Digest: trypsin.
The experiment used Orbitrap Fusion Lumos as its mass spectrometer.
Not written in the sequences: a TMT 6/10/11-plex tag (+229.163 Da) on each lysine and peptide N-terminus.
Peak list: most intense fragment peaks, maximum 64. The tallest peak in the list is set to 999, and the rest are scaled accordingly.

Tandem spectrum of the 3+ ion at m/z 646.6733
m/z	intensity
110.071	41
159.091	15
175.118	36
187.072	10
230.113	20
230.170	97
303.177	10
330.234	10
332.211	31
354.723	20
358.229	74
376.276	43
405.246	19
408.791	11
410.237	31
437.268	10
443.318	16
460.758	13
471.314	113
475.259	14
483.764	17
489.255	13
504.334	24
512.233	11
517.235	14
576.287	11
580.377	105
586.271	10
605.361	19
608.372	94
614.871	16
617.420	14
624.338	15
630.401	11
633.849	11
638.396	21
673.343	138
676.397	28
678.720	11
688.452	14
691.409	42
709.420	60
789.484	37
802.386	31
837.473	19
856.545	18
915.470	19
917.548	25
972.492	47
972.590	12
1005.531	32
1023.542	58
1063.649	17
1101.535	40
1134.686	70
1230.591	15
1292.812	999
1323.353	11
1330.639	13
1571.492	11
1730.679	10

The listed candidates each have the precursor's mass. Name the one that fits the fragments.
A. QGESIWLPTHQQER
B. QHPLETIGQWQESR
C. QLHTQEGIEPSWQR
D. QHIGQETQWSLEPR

C, sequence QLHTQEGIEPSWQR.

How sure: 99%
Matched peaks:
ion	m/z
y5	673.34
b2	471.31
a3	580.38
tag ion	230.17
b3	608.37
b1	358.23
b4	709.42
b7	1023.54
y8	972.49
b4-H2O	691.41
immonium H	110.07
y9	1101.54
y1	175.12
b7-H2O	1005.53
b5-H2O^2	410.24
y6	802.39
y7	915.47
b5	837.47
b6^2	483.76
a2	443.32
b9-H2O^2	624.34
immonium W	159.09
y11	1330.64
y3	489.26
y4	576.29
y2	303.18
a1	330.23